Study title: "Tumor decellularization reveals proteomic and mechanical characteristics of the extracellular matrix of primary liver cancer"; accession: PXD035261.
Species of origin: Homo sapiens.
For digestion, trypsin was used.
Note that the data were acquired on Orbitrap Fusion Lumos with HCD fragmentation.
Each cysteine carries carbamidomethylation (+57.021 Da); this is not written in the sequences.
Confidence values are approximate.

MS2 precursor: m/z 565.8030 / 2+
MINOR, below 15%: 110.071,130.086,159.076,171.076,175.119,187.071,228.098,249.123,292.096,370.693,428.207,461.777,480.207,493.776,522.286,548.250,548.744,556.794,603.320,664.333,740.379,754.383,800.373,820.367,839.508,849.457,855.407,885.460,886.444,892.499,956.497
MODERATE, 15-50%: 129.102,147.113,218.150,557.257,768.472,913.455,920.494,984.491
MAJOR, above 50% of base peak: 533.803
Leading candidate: SGM(ox)APRPSLAK - 99%
Elemental formula: C47H83N15O15S
Monoisotopic mass: 1129.5914 Da
Mass error: +0.1 ppm
Intensity explained: 67%
Backbone bonds with an ion: 7 of 10
Protein match: Vitronectin (VTN, P04004)
Location: 357-367
Organism: Homo sapiens
Specificity: one end was not made by the enzyme
Order not shown by the fragments: P5-S8
Labelled peaks: 147.113: y1, 218.150: y2, 768.472: y7, 839.508: y8, 493.776: y9²⁺, 522.286: y10²⁺, 292.096: b3, 800.373: b8, 913.455: b9, 984.491: b10, 129.102: y1-H2O, 130.086: y1-NH3, 461.777: y9-CH4SO²⁺, 228.098: b3-CH4SO, 849.457: b9-CH4SO, 920.494: b10-CH4SO, 885.460: a9, 956.497: a10, 533.803: parent-CH4SO²⁺, 556.794: parent-H2O²⁺